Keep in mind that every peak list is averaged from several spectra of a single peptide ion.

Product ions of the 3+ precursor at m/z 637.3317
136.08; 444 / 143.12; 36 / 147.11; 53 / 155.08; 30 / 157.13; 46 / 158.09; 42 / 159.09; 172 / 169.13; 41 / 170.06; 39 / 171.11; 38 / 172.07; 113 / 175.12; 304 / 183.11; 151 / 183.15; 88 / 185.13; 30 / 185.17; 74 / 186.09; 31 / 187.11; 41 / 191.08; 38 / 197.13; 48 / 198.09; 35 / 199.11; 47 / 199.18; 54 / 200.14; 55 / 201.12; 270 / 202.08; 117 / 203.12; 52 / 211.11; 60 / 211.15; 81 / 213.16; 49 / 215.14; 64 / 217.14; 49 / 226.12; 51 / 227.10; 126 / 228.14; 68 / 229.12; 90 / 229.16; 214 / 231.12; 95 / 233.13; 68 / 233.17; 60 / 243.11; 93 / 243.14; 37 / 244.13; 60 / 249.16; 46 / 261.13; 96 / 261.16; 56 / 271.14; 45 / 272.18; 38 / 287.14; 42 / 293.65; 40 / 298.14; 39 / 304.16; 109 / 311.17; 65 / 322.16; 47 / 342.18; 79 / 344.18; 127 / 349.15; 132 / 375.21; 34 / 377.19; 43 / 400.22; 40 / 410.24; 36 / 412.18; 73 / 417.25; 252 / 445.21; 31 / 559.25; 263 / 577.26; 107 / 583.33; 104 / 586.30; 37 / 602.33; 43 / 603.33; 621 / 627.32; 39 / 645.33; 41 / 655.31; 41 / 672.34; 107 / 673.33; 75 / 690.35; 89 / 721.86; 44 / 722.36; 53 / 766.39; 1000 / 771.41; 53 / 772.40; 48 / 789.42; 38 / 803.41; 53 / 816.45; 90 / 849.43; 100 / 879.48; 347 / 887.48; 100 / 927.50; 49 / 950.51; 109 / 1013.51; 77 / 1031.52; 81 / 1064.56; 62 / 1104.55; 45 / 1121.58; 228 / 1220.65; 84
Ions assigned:
* 175.12 = y1 +R
* 304.16 = y2 +E
* 417.25 = y3 +I
* 603.33 = y4 +W
* 766.39 = y5 +Y
* 879.48 = y6 +L
* 950.51 = y7 +A
* 1064.56 = y8 +N
* 1121.58 = y9 +G
* 1220.65 = y10 +V
* 229.12 = b2 +EV
* 577.26 = b5 +SNF
* 690.35 = b6 +L
* 789.42 = b7 +V
* 1031.52 = b10 +GNA
* 158.09 = y1-17
* 287.14 = y2-17
* 400.22 = y3-17
* 586.30 = y4-17
* 293.65 = y4-17^2+
* 1104.55 = y9-17
* 211.11 = b2-18
* 298.14 = b3-18
* 412.18 = b4-18
* 559.25 = b5-18
* 672.34 = b6-18
* 673.33 = b6-17
* 771.41 = b7-18
* 772.40 = b7-17
* 1013.51 = b10-18
* 201.12 = a2
* 157.13 = internal-AL-28
* 172.07 = internal-GN
* 185.13 = internal-AL
* 185.17 = internal-LV-28
* 186.09 = internal-NA
* 187.11 = internal-VS
* 202.08 = internal-SN
* 213.16 = internal-LV
* 215.14 = internal-IE-28
* 233.17 = internal-FL-28
* 243.11 = internal-GNA
* 243.14 = internal-IE
* 261.16 = internal-FL
* 271.14 = internal-VGN
* 342.18 = internal-VGNA
* 349.15 = internal-SNF
* 375.21 = internal-NFL
* 136.08 = immonium Y
* 159.09 = immonium W
Best match: EVSNFLVGNALYWIER 99%
Calculated mass: 1908.9734 Da
Explained intensity: 69%

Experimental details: Source organism: Escherichia coli. For these spectra the fragmentation method was HCD.